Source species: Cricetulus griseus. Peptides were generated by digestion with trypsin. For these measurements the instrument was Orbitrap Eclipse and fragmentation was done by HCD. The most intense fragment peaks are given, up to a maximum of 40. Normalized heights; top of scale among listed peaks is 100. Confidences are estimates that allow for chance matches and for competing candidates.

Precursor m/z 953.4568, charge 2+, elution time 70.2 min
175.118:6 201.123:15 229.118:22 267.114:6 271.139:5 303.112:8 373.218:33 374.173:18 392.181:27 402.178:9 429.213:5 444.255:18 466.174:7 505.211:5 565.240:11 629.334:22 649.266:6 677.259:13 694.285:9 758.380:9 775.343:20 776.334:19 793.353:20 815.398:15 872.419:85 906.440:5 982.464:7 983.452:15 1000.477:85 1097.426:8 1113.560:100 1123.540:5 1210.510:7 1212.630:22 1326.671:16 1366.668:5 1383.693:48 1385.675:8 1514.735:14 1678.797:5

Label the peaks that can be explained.
m/z 175.118: y1
m/z 201.123: a2
m/z 229.118: b2
m/z 271.139: int(GNV)
m/z 303.112: int(MGN)
m/z 373.218: y3
m/z 374.173: b3-H2O
m/z 392.181: b3
m/z 402.178: int(MGNV)
m/z 444.255: y4
m/z 466.174: int(YMGN)
m/z 505.211: b4-H2O
m/z 629.334: y6
m/z 677.259: b6-NH3
m/z 694.285: b6
m/z 758.380: y7
m/z 775.343: b7-H2O
m/z 793.353: b7
m/z 815.398: y8
m/z 872.419: y9
m/z 906.440: b8
m/z 982.464: y10-H2O
m/z 983.452: y10-NH3
m/z 1000.477: y10
m/z 1113.560: y11
m/z 1212.630: y12
m/z 1326.671: y13
m/z 1366.668: y14-NH3
m/z 1383.693: y14
m/z 1514.735: y15

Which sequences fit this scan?
EVYMGNVIQGGEGQAPTR 0.99

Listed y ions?
y1, y3, y4, y6, y7, y8, y9, y10, y11, y12, y13, y14 and y15.

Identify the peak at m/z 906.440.
The m/z 906.440 peak is b8, meaning the first 8 residues (EVYMGNVI), charge 1+.

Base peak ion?
Peak m/z 1113.560 -> y11: the last 11 residues (IQGGEGQAPTR), charge 1+.